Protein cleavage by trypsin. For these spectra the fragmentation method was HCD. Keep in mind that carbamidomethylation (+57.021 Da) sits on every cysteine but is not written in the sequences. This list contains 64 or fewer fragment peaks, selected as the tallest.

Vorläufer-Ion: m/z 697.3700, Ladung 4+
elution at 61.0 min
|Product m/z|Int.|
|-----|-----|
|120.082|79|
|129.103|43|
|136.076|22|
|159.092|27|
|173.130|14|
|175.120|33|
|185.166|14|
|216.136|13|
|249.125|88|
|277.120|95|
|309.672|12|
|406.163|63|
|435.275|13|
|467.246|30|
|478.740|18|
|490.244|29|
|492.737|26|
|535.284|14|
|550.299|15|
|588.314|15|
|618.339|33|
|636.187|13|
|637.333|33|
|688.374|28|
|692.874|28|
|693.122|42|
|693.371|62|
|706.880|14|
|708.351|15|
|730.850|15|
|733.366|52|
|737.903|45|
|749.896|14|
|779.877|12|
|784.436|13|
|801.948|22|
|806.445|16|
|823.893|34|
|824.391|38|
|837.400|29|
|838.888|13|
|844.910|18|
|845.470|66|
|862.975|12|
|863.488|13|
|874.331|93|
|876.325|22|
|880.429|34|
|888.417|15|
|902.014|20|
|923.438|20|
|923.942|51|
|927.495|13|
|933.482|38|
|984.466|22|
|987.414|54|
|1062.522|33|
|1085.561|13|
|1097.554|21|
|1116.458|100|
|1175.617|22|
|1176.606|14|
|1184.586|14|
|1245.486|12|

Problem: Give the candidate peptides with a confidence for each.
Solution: RKMYEEFLSKVSILESLDKWER
Reliability: 0.90

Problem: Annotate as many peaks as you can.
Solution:
277.12	int. EF
249.13	int. EF-CO
120.08	immonium F
845.47	y14++
406.16	int. EEF
693.37	parent-NH3++++ M+1
733.37	y5+
737.90	y12++
693.12	parent-NH3++++
933.48	y7+
175.12	y1+
1062.52	y8+
618.34	y4+
467.25	y7++
490.24	y3+
837.40	b6+
692.87	parent-H2O++++
688.37	y11++
159.09	immonium W
492.74	b7++
1175.62	y9+
801.95	y13++
984.47	b7+
136.08	immonium Y
1097.55	b8+
902.01	y15++
806.45	b13++
588.31	y9++
708.35	b5+
1184.59	b9+
749.90	b12++
927.50	b15++
216.14	int. SK
309.67	y4++
862.98	b14++